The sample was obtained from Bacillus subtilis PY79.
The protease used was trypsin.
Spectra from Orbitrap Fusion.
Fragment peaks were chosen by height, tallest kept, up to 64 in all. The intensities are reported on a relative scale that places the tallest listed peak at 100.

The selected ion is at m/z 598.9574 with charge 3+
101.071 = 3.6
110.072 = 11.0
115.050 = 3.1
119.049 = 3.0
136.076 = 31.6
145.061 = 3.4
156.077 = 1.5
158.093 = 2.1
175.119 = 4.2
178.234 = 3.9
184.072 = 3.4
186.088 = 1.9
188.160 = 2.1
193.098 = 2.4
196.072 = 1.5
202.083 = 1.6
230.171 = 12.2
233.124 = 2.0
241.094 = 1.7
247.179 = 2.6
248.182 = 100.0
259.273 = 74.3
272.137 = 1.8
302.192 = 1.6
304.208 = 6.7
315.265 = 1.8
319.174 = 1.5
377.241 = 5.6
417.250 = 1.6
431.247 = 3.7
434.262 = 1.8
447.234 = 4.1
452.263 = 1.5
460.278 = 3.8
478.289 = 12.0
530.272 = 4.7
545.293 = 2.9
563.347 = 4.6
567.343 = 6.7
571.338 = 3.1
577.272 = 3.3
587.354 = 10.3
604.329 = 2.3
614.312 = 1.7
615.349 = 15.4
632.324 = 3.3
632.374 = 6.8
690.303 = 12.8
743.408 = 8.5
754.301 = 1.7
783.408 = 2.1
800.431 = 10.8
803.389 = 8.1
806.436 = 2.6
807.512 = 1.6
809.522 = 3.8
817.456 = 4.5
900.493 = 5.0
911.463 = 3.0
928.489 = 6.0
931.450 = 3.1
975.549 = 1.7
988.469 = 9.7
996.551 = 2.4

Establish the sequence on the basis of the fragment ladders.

The 3+ precursor at m/z 598.9574 corresponds to a neutral mass of 1793.850 Da.

y ions: C-terminus first, starting mass water plus a proton (19.018):
y1 175.119: +156.101 = R
y(n) 447.234: +272.115 = a stretch of undetermined residues
y(n) 754.301: +307.067 = a gap that could be C(+57.02) + M(+15.99)
From: last y ion; to: whole peptide (MH+); difference: 1040.56 = a stretch of undetermined residues

b ions read from the N-terminal end; the starting point is a proton (1.007):
b1 377.241: +376.234 = F with the terminal +229.16
b2 478.289: +101.048 = T
b3 615.349: +137.060 = H
b4 743.408: +128.059 = Q
b5 800.431: +57.023 = G
b6 928.489: +128.058 = Q

Joining the ladders at b 928.489 and y 754.301: 113.07 = L/I

Combined: [TMT6plex]-FTHQGQL{307.067}{272.115}R. These steps give only the mass of each gap. Read L as L or I.

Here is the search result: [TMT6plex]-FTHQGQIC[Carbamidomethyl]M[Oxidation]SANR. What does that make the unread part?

The gap of 307.067 is C[Carbamidomethyl]M[Oxidation], calculated 307.066.
The gap of 272.115 is SAN, calculated 272.112.
Total: 1793.850 Da calculated, 1793.850 Da from the precursor.

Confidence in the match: 99%
Annotation: immonium Q at 101.071; immonium H at 110.072; y1-NH3 at 158.093; y1 at 175.119; intact tag at 230.171; y2-NH3 at 272.137; b1 at 377.241; y4 at 447.234; b2-H2O at 460.278; b2 at 478.289; y5-CH4SO at 530.272; a3 at 587.354; b3 at 615.349; y6-CH4SO at 690.303; b4 at 743.408; y6 at 754.301; b5-NH3 at 783.408; b5 at 800.431; y7-CH4SO at 803.389; a6 at 900.493; b6-NH3 at 911.463; b6 at 928.489; y8-CH4SO at 931.450; y9-CH4SO at 988.469